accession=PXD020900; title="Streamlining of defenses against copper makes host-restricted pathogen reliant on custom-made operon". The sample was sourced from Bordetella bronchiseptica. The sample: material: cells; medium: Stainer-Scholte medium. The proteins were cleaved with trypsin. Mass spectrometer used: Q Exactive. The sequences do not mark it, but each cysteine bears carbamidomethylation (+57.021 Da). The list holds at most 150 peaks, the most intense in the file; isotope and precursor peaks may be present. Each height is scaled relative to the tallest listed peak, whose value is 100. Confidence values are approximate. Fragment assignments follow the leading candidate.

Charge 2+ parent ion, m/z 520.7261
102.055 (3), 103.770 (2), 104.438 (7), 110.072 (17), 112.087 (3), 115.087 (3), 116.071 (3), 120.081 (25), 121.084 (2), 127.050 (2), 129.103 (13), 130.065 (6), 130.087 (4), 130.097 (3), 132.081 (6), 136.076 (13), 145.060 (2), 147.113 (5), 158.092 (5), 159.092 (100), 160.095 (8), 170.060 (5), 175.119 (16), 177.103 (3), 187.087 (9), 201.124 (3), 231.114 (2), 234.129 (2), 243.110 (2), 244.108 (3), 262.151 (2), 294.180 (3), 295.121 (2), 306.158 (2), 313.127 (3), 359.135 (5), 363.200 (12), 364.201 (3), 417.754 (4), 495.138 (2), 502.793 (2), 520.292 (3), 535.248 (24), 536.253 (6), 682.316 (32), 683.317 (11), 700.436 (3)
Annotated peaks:
175.119,y1 +R
262.151,y2 +S
363.200,y3 +T
535.248,y5 +GD
682.316,y6 +F
359.135,b3 +DGW
158.092,y1-NH3
145.060,a2
244.108,internal-GW
112.087,R-NH3 immonium
120.081,F immonium
159.092,W immonium
121.084,F immonium isotope
160.095,W immonium isotope
364.201,y3 isotope
536.253,y5 isotope
683.317,y6 isotope
Peptide candidates:
1) DGWFGDTSR - 99%
Error: +1.7 ppm; Explained intensity: 65%; Bonds covered: 5 of 8; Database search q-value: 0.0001; Protein match: Methionine aminopeptidase (map, A0ABR4RIW8); Position in protein: 106-114; Organism: Bordetella bronchiseptica; Measured neutral mass: 1039.438 Da; Order not fixed by the main ion series: D1-W3, G5-D6